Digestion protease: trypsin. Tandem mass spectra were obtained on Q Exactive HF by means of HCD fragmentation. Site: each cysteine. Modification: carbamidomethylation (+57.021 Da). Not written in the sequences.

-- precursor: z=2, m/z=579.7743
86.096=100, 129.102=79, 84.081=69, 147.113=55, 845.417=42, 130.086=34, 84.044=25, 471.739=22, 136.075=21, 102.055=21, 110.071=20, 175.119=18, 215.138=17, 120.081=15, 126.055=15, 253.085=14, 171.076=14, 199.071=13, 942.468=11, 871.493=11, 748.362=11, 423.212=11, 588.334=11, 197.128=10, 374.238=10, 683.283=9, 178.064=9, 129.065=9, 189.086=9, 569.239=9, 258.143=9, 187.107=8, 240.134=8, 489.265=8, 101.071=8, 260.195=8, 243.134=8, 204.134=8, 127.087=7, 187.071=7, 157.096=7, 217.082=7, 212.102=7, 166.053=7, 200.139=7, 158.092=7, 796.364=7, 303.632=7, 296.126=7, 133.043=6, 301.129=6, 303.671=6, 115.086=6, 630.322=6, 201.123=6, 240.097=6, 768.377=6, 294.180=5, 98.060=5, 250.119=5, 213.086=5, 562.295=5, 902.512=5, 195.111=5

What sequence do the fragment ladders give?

The precursor ion at m/z 579.7743 carries charge 2+, so its neutral mass is 1157.534 Da.

Reading from the C-terminal end, the y series starts at water plus a proton (19.018):
y1 147.113: +128.095 = K
y2 260.195: +113.082 = L/I
y3 374.238: +114.043 = N
y4 489.265: +115.027 = D
y5 588.334: +99.069 = V
y6 748.362: +160.028 = C(+57.02)
y7 845.417: +97.055 = P
y8 942.468: +97.051 = P
Spacing between the final y ion and MH+: 216.07 = tentatively D + T, or E + S, order unknown

These steps get as far as [216.07 Da]PPCVDNLK, leaving the gaps open. Read L as L or I.

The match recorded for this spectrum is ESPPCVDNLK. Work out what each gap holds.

216.07 = ES (calculated 216.075)
Calculated mass 1157.539 Da; observed 1157.534 Da.

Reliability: 0.99
Labelled peaks: 84.044 is immonium E-H2O, 84.081 is immonium K-NH3, 86.096 is immonium L/I, 102.055 is a1, 129.102 is y1-H2O, 130.086 is y1-NH3, 133.043 is immonium C(cam), 147.113 is y1, 189.086 is a2, 195.111 is internal PP, 199.071 is b2-H2O, 217.082 is b2, 260.195 is y2, 296.126 is b3-H2O, 374.238 is y3, 423.212 is y7++, 471.739 is y8++, 489.265 is y4, 569.239 is internal PPCVD, 588.334 is y5, 683.283 is internal PPCVDN, 748.362 is y6, 845.417 is y7, 942.468 is y8